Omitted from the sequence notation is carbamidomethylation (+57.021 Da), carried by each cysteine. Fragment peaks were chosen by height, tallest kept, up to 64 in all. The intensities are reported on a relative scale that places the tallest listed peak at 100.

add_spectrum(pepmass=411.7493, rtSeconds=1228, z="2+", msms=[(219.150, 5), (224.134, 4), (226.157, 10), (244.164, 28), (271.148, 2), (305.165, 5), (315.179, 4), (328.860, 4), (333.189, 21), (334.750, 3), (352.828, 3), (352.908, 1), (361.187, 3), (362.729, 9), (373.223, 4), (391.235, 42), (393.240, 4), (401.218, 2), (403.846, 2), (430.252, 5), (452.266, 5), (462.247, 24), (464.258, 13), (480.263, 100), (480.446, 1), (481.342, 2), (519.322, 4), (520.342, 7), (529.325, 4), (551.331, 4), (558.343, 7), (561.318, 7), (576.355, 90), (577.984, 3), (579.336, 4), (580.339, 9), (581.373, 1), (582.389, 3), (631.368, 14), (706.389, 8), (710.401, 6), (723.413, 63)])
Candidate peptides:
  VFGKFPK - 0.99
Mods: none
Molecular formula: C42H63N9O8
Share of listed intensity explained: 70%
Observed mass: 821.484 Da
Order not fixed by the main ion series: P6-K7
Fragment annotation:
219.150	a(2)
244.164	y(2)
333.189	int FGK
373.223	y(3)-H2O
391.235	y(3)
480.263	int FGKF
519.322	y(4)
551.331	a(5)
561.318	b(5)-H2O
576.355	y(5)
579.336	b(5)
706.389	y(6)-NH3
723.413	y(6)

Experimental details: The sample originates from Flavobacterium johnsoniae. Digestion: trypsin. Instrument of acquisition: timsTOF Pro.